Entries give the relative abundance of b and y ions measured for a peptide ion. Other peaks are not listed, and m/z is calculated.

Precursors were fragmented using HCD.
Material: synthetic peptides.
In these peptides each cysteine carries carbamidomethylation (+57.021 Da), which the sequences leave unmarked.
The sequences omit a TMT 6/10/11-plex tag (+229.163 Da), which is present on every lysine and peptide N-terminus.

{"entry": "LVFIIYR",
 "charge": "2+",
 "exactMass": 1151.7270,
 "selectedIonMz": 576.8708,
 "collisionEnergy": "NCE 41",
 "masses": [175.119,338.182,343.254,442.323,451.266,564.350,589.391,702.475,711.419,810.487,815.559],
 "heights": [630,110,360,460,80,60,1000,580,150,210,130],
 "ion": ["y1","y2","b1","b2","y3","y4","b3","b4","y5","y6","b5"]}

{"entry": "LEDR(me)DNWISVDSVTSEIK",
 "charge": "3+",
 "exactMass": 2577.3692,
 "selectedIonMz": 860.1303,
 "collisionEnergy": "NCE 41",
 "masses": [343.254,376.276,379.224,436.737,472.297,489.360,493.759,586.799,587.324,618.402,643.341,686.857,705.434,793.904,806.482,837.420,905.551,986.510,992.583,1107.609,1172.590,1586.801],
 "heights": [170,1000,90,270,160,490,180,200,460,180,120,140,300,200,310,40,40,50,100,60,40,40],
 "ion": ["b1","y1","b4++","b5++","b2","y2","b6++","b7++","b3","y3","b8++","b9++","y4","b11++","y5","b12++","y6","b6","y7","y8","b7","b11"]}

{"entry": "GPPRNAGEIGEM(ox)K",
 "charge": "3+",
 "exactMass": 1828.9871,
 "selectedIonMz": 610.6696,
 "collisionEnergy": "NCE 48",
 "masses": [287.192,319.203,376.224,376.276,384.244,411.743,440.254,504.775,523.311,589.828,597.305,637.398,654.349,879.500,1008.542,1178.648,1454.726],
 "heights": [1000,340,110,650,420,40,90,760,30,280,30,50,220,60,200,60,110],
 "ion": ["b1","b4++","b5++","y1","b2","b6++","b7++","b8++","y2","b10++","y9++","b4","b11++","b7","b8","b10","b12"]}

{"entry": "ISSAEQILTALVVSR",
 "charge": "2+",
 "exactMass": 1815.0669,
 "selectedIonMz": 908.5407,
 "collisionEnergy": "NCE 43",
 "masses": [175.119,262.151,343.254,361.219,430.286,460.288,517.318,573.372,588.355,644.409,717.398,745.457,845.457,858.541,958.541,971.625,1071.625,1099.683,1228.726,1299.763,1386.795,1473.827],
 "heights": [400,130,500,90,260,90,210,60,220,150,370,120,1000,160,280,120,130,160,80,90,120,280],
 "ion": ["y1","y2","b1","y3","b2","y4","b3","y5","b4","y6","b5","y7","b6","y8","b7","y9","b8","y10","y11","y12","y13","y14"]}

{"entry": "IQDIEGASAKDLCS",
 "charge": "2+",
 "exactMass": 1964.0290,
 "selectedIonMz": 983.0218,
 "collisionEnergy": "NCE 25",
 "masses": [586.340,793.943,850.485,930.500],
 "heights": [500,1000,250,250],
 "ion": ["b3","b11++","b12++","b13++"]}

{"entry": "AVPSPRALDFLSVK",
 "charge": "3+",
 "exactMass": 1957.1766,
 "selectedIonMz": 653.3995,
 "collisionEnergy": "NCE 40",
 "masses": [301.207,376.276,400.276,419.261,454.779,475.344,497.328,511.321,562.376,568.835,584.361,639.393,642.369,675.460,687.919,698.911,742.427,779.961,791.961,822.529,829.496,908.552,937.556,1050.640,1121.677,1136.662,1396.815,1483.847],
 "heights": [860,860,810,170,50,240,90,50,730,1000,550,40,90,280,70,120,140,380,40,680,120,50,190,70,100,110,40,30],
 "ion": ["b1","y1","b2","b6++","b7++","y2","b3","b8++","y3","b9++","b4","y9++","b10++","y4","y10++","b11++","b12++","y12++","b13++","y5","y13++","b7","y6","y7","y8","b9","b11","b12"]}

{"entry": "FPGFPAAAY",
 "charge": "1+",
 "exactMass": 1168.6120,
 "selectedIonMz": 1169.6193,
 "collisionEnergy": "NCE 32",
 "masses": [182.081,253.118,324.155,377.239,395.193,474.291,492.245,531.313,639.314,678.381,775.434,793.388,846.471,917.508,988.545],
 "heights": [20,20,30,990,10,60,420,400,70,1000,40,460,220,250,150],
 "ion": ["y1","y2","y3","b1","y4","b2","y5","b3","y6","b4","b5","y8","b6","b7","b8"]}

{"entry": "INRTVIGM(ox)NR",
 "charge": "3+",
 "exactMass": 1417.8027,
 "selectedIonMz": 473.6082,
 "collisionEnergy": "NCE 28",
 "masses": [175.119,307.203,463.803,493.219],
 "heights": [333,1000,333,333],
 "ion": ["y1","b3++","b6++","y4"]}

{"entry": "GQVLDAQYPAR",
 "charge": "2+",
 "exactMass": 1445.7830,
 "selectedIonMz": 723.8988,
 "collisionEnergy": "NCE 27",
 "masses": [175.119,287.192,343.209,415.250,506.272,514.319,627.403,634.331,705.368,742.430,813.467,820.395,933.479,941.525,1032.547,1104.589,1160.606,1272.679],
 "heights": [180,90,110,150,50,160,100,30,1000,970,60,80,80,160,60,130,30,30],
 "ion": ["y1","b1","y3","b2","y4","b3","b4","y5","y6","b5","b6","y7","y8","b7","y9","b8","y10","b10"]}